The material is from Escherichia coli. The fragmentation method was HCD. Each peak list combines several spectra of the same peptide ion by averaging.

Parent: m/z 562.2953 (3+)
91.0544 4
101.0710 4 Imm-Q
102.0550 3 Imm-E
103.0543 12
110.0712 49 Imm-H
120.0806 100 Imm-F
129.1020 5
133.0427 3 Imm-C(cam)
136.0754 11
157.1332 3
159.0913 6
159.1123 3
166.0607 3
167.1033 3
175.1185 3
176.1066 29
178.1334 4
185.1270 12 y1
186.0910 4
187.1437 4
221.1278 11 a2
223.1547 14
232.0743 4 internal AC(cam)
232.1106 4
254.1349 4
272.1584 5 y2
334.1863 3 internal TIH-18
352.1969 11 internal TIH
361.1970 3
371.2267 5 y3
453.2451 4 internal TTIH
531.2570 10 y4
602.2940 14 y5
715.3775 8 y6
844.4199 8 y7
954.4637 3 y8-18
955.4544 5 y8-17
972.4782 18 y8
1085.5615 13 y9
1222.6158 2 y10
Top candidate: FTTIHIQELAC(cam)VSR(+10)
Confidence: near certain, 99%
Formula: C67[13C]6H119N17[15N]4O22S
Cleavages seen: 10 of 13
Protein match: DNA-directed RNA polymerase subunit beta (rpoB, P0A8V2)
Residues: 828-841
Species: Escherichia coli